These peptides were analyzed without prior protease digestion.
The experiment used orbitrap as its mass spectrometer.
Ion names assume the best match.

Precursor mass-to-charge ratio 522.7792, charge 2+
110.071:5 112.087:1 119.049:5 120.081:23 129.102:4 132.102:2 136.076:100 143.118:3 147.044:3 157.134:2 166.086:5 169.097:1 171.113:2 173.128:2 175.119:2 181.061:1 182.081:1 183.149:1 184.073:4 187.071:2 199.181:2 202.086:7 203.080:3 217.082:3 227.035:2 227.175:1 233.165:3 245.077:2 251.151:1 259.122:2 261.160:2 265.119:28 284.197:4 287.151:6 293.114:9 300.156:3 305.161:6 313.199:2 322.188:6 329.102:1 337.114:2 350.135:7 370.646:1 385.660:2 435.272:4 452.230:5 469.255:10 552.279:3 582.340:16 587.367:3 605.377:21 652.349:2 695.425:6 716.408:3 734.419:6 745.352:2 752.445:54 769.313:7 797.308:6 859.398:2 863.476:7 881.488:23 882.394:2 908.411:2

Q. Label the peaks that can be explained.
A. [(112.087, "immonium R-NH3"), (120.081, "immonium F"), (136.076, "immonium Y"), (143.118, "GL-CO internal"), (166.086, "y1+"), (171.113, "GL internal"), (187.071, "EG internal"), (199.181, "LI-CO internal"), (227.175, "LI internal"), (233.165, "IF-CO internal"), (261.160, "IF internal"), (265.119, "a2+"), (284.197, "GLI internal"), (293.114, "b2+"), (300.156, "EGL internal"), (305.161, "y2-NH3+"), (322.188, "y2+"), (350.135, "b3+"), (452.230, "y3-NH3+"), (469.255, "y3+"), (582.340, "y4+"), (695.425, "y5+"), (752.445, "y6+"), (863.476, "y7-H2O+"), (881.488, "y7+")]

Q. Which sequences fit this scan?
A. YEGLIFRF 0.99

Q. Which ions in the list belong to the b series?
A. b2 and b3.